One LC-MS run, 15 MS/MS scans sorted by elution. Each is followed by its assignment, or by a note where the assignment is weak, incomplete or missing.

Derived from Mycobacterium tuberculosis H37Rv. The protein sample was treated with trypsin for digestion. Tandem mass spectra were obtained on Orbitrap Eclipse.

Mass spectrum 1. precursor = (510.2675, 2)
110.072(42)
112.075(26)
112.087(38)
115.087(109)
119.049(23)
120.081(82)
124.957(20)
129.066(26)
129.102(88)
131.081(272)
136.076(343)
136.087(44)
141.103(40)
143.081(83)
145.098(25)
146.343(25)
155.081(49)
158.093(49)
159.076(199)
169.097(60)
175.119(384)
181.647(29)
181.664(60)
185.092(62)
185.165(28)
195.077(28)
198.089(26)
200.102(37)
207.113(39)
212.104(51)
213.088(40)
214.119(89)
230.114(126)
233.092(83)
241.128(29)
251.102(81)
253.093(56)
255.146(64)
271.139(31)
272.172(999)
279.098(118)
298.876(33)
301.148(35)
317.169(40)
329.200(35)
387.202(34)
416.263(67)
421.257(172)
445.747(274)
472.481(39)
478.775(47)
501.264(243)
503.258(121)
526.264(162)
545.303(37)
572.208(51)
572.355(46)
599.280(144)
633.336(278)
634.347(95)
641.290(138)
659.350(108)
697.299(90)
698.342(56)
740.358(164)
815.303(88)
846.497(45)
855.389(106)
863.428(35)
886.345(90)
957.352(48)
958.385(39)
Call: ETRPDVFR
Confidence: about even
Ion assignments: y1 (175.119) | y3 (421.257) | y5 (633.336) | y5^2 (317.169) | y7^2 (445.747) | b3 (387.202) | b5 (599.280) | b6 (698.342) | y1-17 (158.093) | b2-18 (213.088) | p-18^2 (501.264) | R-17 immonium (112.087) | F immonium (120.081)
Likely interfering peptide: YDVDYTSR (2+, m/z 509.73): b2 (279.098) | y4 (526.264) | y5 (641.290) | y6 (740.358) | y7 (855.389)

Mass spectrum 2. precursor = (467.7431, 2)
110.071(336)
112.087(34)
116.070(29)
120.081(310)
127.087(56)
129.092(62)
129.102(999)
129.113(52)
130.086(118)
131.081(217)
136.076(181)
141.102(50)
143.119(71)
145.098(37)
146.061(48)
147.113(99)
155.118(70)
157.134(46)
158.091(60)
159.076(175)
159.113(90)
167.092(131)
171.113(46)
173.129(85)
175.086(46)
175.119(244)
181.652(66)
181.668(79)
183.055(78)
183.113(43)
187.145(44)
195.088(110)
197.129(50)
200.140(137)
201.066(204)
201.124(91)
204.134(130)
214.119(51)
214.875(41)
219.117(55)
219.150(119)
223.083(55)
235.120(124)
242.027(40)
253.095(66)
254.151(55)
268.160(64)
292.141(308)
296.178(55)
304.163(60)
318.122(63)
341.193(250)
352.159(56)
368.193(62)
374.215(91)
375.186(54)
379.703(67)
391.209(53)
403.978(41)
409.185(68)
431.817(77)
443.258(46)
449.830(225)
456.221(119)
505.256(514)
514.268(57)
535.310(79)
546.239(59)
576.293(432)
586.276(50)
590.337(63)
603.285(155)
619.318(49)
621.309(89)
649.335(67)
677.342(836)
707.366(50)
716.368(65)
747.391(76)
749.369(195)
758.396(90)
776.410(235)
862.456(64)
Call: SAVTAGLC(cam)R
Confidence: highly likely
Matched intensity: 29%
Bonds covered: 5 of 8
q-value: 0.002
Ion assignments: y1 (175.119) | y4 (505.256) | y5 (576.293) | y6 (677.342) | y7 (776.410) | b2 (159.076) | y1-17 (158.091) | y2-17 (318.122) | y7-18 (758.396) | y7-18^2 (379.703) | a2 (131.081) | R-17 immonium (112.087) | R immonium (129.113)

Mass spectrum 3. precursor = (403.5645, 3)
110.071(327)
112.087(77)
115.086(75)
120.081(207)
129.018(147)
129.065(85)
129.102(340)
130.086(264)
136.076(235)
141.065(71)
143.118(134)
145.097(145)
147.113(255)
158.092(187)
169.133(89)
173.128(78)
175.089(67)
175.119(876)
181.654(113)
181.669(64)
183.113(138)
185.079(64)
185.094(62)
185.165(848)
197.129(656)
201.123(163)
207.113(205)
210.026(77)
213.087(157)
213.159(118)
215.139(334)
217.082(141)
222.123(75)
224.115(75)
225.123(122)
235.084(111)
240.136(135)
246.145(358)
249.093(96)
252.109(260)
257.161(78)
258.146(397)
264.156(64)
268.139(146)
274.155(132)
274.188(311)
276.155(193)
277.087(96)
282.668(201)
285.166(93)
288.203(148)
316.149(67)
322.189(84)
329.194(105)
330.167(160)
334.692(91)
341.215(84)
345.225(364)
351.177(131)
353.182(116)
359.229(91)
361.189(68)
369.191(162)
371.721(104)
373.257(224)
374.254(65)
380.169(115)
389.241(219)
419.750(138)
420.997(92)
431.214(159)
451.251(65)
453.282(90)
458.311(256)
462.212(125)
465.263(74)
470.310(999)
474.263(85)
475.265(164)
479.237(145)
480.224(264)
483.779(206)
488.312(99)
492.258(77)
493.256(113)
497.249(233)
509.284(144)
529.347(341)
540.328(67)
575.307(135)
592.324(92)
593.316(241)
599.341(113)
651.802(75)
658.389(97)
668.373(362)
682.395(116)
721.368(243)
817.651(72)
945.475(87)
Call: ELQRPDPVVR
Confidence: almost certain
Matched intensity: 28%
Bonds covered: 8 of 9
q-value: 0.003
Ion assignments: y1 (175.119) | y2 (274.188) | y3 (373.257) | y4 (470.310) | y6 (682.395) | y7^2 (419.750) | y8^2 (483.779) | y9^2 (540.328) | b4^2 (264.156) | y1-17 (158.092) | y2-17 (257.161) | y4-17 (453.282) | y8-17^2 (475.265) | b2-18 (225.123) | b3-18 (353.182) | b4-18 (509.284) | b6-18 (721.368) | b6-18^2 (361.189) | a2 (215.139) | int. RPD (369.191) | int. QRPD (497.249) | R-17 immonium (112.087)
Likely interfering peptide: VNHQLQVIEK (3+, m/z 403.23): y1 (147.113) | y2 (276.155) | b3 (351.177) | y3 (389.241) | b4 (479.237) | y4 (488.312) | b5 (592.324)

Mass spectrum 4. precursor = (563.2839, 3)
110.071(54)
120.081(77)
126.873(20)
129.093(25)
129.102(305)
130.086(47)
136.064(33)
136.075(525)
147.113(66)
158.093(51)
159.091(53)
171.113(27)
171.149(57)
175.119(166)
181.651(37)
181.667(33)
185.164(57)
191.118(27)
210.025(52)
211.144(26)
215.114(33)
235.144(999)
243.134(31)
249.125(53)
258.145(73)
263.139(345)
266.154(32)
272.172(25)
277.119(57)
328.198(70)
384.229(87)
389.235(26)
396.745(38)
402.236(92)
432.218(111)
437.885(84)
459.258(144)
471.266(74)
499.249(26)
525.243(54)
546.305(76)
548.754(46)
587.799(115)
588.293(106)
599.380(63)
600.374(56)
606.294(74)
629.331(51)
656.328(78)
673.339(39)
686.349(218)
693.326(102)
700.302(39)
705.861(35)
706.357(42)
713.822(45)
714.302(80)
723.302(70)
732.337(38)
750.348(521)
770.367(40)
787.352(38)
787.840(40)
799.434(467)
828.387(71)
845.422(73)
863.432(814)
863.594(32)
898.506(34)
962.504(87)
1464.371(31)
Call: none found

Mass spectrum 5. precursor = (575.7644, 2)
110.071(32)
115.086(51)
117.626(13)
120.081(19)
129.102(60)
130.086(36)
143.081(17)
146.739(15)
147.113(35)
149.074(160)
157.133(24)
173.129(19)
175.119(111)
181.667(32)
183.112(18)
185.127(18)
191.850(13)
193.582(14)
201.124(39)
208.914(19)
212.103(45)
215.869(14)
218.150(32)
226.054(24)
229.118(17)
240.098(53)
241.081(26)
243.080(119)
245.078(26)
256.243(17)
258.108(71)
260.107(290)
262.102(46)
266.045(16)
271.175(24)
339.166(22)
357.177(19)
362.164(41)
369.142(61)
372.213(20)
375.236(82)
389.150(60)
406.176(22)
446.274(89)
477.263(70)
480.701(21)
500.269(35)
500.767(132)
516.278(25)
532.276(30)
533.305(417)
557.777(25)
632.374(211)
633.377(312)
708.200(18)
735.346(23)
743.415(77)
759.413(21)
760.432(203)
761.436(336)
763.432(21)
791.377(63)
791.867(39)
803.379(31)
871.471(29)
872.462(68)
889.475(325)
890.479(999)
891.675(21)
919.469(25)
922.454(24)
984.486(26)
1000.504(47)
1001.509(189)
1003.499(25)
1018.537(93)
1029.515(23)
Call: not identified
Seems to contain ions of: MQEQVSASLR (2+, m/z 574.79): y1 (175.119) | b2 (260.107) | y3 (375.236) | b3 (389.150) | y4 (446.274) | y5 (533.305) | y6 (632.374) | y7 (760.432) | y8 (889.475)

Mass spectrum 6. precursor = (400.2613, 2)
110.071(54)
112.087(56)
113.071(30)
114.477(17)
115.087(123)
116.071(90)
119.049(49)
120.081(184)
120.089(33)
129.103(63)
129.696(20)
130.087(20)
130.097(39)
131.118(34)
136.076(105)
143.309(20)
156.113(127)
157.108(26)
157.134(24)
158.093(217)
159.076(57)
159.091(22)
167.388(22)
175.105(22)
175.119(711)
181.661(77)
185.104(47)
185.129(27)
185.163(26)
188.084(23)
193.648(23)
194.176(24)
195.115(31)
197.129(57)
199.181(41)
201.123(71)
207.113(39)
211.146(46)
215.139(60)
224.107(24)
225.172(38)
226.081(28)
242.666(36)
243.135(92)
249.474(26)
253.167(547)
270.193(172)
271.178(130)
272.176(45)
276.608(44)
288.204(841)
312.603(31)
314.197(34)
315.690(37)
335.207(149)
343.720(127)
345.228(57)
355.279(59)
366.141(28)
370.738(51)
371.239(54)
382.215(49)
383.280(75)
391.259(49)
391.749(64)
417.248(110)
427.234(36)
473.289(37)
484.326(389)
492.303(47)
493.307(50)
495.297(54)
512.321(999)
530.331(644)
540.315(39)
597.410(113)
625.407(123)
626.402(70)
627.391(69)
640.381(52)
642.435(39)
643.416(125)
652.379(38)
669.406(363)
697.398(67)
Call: unassigned

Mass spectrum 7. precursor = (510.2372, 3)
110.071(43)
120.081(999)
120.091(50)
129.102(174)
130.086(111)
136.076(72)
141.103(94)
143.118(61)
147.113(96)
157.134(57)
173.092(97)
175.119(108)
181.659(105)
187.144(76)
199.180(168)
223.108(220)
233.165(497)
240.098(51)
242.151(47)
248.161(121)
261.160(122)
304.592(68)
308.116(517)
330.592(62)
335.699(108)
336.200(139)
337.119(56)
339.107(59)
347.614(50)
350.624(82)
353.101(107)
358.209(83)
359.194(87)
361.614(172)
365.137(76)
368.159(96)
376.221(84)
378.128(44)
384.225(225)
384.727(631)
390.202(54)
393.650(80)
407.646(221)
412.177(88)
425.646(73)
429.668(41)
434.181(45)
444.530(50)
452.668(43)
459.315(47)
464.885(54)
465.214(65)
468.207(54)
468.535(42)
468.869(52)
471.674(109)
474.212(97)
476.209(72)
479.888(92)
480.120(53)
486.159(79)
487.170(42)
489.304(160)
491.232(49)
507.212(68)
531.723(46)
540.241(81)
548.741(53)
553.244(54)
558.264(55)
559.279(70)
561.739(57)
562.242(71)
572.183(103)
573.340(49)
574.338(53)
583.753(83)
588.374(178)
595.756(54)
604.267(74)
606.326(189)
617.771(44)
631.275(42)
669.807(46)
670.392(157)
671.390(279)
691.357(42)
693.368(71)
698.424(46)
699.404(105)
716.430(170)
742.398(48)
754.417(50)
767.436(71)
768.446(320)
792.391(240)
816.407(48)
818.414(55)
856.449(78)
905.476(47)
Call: no reliable match

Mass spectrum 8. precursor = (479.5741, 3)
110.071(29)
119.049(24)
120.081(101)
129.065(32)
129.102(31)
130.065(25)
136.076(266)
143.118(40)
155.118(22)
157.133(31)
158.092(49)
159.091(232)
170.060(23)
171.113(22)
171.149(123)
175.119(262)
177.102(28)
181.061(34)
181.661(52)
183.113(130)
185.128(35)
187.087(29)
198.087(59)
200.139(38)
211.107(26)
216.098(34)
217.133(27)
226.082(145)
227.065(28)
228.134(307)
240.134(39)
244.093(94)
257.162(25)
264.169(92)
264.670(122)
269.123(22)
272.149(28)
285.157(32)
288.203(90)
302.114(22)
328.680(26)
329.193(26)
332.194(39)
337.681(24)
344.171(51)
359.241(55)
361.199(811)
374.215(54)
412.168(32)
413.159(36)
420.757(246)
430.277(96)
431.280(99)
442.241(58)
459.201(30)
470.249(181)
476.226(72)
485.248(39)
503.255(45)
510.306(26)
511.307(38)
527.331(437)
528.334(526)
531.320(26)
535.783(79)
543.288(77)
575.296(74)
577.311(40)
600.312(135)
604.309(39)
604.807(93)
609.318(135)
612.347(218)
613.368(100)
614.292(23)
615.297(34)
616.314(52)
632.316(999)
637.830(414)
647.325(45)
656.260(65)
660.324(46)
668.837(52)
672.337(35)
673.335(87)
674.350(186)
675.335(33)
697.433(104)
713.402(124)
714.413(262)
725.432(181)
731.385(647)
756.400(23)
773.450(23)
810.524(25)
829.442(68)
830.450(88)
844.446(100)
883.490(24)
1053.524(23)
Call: AGIVM(ox)SWTVM(ox)GPR
Confidence: less likely
Ion assignments: y1 (175.119) | y3 (329.193) | y4 (476.226) | b2 (129.065) | y1-17 (158.092) | y4-17 (459.201) | b5-18 (470.249) | W immonium (159.091)
Likely interfering peptide: RGEVIGLLGPNGAGK (3+, m/z 479.94): y4 (332.194) | b4 (442.241) | y6 (543.288) | y7 (600.312) | b6 (612.347) | b7 (725.432)

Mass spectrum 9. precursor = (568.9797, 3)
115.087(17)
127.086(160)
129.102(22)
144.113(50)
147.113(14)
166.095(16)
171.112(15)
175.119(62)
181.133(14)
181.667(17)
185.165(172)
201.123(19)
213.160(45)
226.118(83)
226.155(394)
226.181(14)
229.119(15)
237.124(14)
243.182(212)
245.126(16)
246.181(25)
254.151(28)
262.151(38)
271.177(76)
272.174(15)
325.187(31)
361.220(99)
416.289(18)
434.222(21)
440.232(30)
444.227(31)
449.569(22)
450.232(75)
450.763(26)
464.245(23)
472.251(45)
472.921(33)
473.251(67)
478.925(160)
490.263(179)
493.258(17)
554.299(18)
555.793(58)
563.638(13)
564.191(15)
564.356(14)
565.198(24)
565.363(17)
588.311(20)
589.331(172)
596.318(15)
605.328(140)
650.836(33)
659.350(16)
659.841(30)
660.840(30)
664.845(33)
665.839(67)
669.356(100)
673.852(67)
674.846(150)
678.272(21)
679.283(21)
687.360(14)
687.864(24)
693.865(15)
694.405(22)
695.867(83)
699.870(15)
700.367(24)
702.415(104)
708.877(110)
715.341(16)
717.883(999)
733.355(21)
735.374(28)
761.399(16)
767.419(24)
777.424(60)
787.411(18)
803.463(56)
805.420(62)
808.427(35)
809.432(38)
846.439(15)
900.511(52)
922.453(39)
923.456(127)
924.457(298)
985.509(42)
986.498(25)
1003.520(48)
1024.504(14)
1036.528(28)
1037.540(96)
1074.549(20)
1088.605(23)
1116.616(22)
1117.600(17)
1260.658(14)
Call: no peptide assigned

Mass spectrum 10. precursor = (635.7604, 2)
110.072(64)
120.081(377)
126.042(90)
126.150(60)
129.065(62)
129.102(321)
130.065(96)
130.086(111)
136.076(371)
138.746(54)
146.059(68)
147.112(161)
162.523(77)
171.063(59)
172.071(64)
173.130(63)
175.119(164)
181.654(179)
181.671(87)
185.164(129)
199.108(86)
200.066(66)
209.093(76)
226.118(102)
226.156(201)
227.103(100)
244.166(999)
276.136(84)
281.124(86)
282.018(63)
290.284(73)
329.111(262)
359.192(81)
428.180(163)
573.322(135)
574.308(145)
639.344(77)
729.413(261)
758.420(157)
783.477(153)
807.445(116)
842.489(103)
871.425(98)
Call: unknown

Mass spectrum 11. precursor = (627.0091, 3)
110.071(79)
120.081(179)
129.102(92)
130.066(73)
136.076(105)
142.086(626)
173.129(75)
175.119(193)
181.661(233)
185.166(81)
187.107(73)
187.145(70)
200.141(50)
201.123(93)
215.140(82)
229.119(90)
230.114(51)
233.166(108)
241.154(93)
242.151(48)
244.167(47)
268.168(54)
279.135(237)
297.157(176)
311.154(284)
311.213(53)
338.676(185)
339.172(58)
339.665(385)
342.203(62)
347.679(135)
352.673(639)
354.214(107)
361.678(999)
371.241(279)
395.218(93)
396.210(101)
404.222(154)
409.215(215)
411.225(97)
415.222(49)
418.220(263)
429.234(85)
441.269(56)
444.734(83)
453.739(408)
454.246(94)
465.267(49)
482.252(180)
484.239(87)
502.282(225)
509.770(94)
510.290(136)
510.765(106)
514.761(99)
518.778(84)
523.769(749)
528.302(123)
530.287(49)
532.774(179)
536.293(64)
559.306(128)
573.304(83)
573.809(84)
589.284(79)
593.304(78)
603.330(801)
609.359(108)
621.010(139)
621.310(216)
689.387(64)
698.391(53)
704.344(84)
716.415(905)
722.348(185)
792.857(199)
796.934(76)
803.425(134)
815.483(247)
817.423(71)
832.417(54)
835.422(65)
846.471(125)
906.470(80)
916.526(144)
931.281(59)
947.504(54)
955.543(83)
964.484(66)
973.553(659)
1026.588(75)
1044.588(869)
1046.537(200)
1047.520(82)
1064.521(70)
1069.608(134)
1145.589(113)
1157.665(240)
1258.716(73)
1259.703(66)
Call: no confident match

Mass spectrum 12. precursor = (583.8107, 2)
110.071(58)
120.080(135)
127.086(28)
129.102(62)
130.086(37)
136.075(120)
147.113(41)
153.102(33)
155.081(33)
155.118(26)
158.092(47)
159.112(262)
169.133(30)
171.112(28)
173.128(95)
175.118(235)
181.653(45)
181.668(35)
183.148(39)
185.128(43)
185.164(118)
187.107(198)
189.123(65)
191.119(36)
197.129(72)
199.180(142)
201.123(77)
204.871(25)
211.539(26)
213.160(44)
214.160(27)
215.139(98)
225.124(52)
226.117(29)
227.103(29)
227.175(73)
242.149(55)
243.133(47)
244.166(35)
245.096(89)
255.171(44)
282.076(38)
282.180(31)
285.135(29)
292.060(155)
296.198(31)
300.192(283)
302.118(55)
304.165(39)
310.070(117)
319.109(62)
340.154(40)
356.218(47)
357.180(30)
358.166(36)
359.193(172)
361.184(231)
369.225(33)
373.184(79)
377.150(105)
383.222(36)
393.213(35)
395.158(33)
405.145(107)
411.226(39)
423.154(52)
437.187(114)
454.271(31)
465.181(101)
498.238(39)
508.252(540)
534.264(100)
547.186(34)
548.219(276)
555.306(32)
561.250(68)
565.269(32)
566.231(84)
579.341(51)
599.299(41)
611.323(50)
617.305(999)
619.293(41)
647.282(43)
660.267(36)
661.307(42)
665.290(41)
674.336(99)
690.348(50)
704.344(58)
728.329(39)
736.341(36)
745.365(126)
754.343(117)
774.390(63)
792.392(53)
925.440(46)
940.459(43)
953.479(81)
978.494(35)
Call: SVLLPM(ox)GYTVA
Confidence: less likely
Ion assignments: y2 (189.123) | y7 (754.343) | b2 (187.107) | b3 (300.192) | b9 (978.494) | y2-18 (171.112) | y7-64 (690.348) | b3-18 (282.180) | a2 (159.112) | Y immonium (136.075)

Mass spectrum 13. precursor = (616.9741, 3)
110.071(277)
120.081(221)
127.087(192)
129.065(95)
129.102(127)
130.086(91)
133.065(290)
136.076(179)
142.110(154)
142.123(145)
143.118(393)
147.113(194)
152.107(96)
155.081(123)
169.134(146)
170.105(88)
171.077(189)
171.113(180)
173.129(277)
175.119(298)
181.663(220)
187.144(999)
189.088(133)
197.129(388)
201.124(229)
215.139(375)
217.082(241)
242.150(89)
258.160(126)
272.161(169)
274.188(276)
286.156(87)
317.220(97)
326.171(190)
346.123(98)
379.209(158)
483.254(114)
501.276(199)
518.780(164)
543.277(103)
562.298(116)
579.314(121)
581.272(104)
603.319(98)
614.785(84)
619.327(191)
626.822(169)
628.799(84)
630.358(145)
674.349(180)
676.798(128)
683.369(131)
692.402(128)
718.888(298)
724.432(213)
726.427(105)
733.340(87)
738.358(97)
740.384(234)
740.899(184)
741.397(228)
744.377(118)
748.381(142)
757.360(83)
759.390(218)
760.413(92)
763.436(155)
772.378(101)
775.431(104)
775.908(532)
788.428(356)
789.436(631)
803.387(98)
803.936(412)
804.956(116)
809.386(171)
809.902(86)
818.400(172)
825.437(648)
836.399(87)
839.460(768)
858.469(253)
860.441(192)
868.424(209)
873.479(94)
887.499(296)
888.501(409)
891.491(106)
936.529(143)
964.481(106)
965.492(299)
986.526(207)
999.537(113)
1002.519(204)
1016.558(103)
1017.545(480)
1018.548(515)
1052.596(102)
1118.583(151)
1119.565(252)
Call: unknown

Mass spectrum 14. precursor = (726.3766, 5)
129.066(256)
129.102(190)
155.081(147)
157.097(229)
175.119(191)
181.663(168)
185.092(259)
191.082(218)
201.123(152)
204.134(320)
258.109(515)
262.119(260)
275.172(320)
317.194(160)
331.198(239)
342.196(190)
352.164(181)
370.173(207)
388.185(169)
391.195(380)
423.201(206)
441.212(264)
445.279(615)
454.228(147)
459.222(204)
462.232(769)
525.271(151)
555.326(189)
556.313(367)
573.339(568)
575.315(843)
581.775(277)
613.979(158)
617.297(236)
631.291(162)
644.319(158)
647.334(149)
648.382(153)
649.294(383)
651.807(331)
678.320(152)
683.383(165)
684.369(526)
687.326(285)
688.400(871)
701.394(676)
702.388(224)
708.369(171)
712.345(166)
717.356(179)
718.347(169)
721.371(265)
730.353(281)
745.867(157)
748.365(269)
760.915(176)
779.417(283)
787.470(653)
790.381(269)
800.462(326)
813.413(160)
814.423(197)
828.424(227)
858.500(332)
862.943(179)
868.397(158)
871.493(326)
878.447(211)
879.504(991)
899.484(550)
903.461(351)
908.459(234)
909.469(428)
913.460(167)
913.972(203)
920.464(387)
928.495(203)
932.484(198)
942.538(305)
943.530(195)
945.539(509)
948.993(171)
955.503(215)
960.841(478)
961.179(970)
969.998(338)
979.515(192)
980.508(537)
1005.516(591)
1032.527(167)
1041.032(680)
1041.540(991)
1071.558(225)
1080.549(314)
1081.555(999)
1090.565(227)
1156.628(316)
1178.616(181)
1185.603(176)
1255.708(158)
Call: no reliable match
Seems to contain ions of: AGASTAWVPSPTAATLHALHYHQVDVAAVQQGLAGK (5+, m/z 725.58): b2 (129.066) | y2 (204.134) | y3 (275.172) | b5 (388.185) | y5 (445.279) | b6 (459.222) | y6 (573.339) | y7 (701.394) | y8 (800.462) | y9 (871.493) | y10 (942.538) | y12 (1156.628) | y13 (1255.708)

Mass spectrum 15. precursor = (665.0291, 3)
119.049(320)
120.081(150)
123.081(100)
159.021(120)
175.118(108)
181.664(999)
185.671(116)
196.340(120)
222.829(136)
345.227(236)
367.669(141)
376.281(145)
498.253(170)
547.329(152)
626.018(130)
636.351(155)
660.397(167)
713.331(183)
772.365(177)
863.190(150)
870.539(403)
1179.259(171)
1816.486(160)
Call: no peptide assigned